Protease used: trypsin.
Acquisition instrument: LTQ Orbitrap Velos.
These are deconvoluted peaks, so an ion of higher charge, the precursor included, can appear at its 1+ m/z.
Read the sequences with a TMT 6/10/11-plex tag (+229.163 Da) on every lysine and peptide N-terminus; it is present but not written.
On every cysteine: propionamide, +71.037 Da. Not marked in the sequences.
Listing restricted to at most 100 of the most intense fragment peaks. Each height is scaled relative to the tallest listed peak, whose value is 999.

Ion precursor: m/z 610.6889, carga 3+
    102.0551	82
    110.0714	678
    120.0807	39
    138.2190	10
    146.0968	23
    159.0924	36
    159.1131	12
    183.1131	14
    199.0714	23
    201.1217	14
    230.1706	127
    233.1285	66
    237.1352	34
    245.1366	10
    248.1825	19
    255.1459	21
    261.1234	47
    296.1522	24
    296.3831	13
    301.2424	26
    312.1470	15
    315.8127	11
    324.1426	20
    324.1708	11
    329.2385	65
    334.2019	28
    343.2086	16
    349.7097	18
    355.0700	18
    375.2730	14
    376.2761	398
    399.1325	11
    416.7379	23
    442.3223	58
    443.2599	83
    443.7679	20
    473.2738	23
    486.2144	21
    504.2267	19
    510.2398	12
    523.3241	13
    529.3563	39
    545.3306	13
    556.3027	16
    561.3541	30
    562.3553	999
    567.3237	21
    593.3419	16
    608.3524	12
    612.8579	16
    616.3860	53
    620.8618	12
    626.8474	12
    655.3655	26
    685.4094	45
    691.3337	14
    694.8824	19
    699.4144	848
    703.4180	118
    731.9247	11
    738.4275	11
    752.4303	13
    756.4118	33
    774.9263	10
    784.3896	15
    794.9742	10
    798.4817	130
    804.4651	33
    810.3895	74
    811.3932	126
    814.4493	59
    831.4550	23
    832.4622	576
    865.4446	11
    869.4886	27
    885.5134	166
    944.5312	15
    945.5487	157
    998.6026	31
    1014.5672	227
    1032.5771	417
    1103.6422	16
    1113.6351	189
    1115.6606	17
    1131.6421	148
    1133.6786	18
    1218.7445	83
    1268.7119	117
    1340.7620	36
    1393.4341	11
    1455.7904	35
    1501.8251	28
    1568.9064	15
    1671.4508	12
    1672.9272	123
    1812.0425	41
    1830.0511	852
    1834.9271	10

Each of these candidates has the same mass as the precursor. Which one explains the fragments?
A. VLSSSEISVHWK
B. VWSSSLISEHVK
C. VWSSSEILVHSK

Option: A; peptide: VLSSSEISVHWK.

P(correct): 0.99
Peak assignments: 376.2761 -> y1, 562.3553 -> y2, 699.4144 -> y3, 798.4817 -> y4, 885.5134 -> y5, 443.2599 -> y5++, 998.6026 -> y6, 1501.8251 -> y11, 329.2385 -> b1, 442.3223 -> b2, 529.3563 -> b3, 616.3860 -> b4, 703.4180 -> b5, 832.4622 -> b6, 945.5487 -> b7, 1032.5771 -> b8, 1131.6421 -> b9, 1268.7119 -> b10, 545.3306 -> y2-NH3, 685.4094 -> b5-H2O, 814.4493 -> b6-H2O, 1014.5672 -> b8-H2O, 1113.6351 -> b9-H2O, 301.2424 -> a1, 804.4651 -> a6, 1830.0511 -> precursor, 183.1131 -> int LS-H2O, 201.1217 -> int LS, 237.1352 -> int VH, 102.0551 -> immonium E, 110.0714 -> immonium H, 159.0924 -> immonium W, 230.1706 -> cleaved tag